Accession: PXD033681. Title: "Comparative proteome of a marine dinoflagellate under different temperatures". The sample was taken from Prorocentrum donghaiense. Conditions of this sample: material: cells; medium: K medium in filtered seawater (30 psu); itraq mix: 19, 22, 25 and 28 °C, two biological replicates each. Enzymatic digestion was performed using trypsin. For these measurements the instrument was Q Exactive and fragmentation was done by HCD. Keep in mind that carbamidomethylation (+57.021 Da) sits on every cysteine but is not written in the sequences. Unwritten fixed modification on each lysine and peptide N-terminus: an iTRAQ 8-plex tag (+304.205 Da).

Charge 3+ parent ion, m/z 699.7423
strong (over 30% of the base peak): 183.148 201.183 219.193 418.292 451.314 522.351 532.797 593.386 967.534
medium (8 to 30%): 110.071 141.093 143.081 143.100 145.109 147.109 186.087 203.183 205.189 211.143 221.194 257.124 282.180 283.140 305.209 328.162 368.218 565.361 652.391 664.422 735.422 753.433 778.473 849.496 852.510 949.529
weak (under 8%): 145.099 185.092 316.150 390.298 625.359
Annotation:
967.534 b_6+
451.314 y_1+
418.292 b_1+
522.351 y_2+
593.386 y_3+
183.148 internal PL-CO
753.433 b_4+
565.361 b_2+
211.143 internal PL
735.422 b_4-H2O+
186.087 internal AN
305.209 cleaved tag
257.124 internal AAN
852.510 b_5+
664.422 y_4+
282.180 internal PLA
652.391 b_3+
949.529 b_6-H2O+
849.496 y_6+
143.081 internal AA
778.473 y_5+
390.298 a_1+
316.150 internal TVD
Top candidate: LFSTVDPLAANAAAK (confidence 0.99)
Chemical formula: C81[13C]14H157N23[15N]2O27
Backbone bonds with an ion: 12 of 14
Protein: Peridinin-chlorophyll a-binding protein (PCP, A0A2U8YM09)